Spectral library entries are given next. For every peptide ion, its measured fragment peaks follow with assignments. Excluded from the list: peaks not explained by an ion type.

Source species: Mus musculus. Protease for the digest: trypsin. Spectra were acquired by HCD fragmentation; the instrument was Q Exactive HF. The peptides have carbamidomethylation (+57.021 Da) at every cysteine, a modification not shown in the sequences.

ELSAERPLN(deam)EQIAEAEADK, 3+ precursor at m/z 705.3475
(147.113,86) y1 / (201.087,99) AE internal /
(215.139,1000) a2 / (225.123,178) b2-H2O /
(243.135,165) b2 / (262.141,140) y2 /
(312.155,185) b3-H2O / (333.177,279) y3 /
(373.136,75) N(deam)EQ internal / (383.196,75) b4-H2O /
(462.222,109) y4 / (533.259,278) y5 /
(644.289,64) y6-H2O / (662.300,266) y6 /
(668.336,187) b6-H2O / (733.338,931) y7 /
(784.389,63) y14-NH3 2+ / (792.900,74) y14 2+ /
(793.399,105) y14 2+ iso1 / (846.422,341) y8 /
(857.422,152) y15 2+ / (878.475,208) b8-H2O /
(892.941,131) y16 2+ / (936.454,812) y17 2+ /
(957.458,124) y9-NH3 / (974.480,117) y9 /
(993.496,109) b9-H2O / (1103.521,163) y10 /
(1122.546,227) b10-H2O / (1140.560,108) b10 /
(1218.555,81) y11 / (1250.601,267) b11-H2O /
(1268.604,81) b11
Match confidence: high